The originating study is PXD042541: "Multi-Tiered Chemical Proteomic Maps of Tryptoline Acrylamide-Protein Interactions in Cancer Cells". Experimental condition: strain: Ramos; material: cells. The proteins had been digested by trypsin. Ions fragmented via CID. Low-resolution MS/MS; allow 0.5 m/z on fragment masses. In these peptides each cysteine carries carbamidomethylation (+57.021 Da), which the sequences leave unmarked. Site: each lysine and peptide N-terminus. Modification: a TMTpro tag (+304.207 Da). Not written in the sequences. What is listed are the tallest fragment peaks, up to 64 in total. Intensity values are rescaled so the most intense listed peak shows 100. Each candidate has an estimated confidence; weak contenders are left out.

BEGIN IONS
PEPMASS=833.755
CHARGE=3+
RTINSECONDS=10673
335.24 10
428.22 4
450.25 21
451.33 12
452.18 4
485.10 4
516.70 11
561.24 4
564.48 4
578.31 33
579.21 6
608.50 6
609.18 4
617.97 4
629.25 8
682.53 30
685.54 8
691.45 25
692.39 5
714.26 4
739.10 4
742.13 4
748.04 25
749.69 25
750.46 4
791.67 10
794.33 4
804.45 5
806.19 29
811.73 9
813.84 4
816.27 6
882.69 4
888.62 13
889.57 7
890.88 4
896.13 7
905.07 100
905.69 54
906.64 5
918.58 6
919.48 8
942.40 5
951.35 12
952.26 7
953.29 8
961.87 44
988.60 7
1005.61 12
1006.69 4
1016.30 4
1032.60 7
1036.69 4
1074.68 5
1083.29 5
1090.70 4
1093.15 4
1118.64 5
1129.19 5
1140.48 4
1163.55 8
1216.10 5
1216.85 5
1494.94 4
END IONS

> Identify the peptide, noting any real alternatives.
ADAEDLLDSFLSNILQDCR (confident, 99%)

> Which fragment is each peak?
- 335.24: y2
- 450.25: y3
- 578.31: y4
- 804.45: y6
- 918.58: y7
- 1005.61: y8
- 1118.64: y9
- 919.48: b6
- 1032.60: b7
- 617.97: b9(2+)
- 1494.94: b11
- 748.04: b11(2+)
- 791.67: b12(2+)
- 961.87: b15(2+)
- 1083.29: b17(2+)
- 561.24: y4-17
- 988.60: y8-17
- 682.53: b10-18(2+)
- 691.45: b4 or y5
- 905.07: y15(2+) or b14(2+)
- 579.21: y4 M+1
- 1006.69: y8 M+1

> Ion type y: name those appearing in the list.
y2, y3, y4, y6, y7, y8 and y9.

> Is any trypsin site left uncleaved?
The peptide contains none.

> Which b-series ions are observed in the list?
b6, b7, b9, b11, b12, b15 and b17.

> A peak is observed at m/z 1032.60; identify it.
m/z 1032.60 = b7; the first 7 residues (ADAEDLL), charge 1+.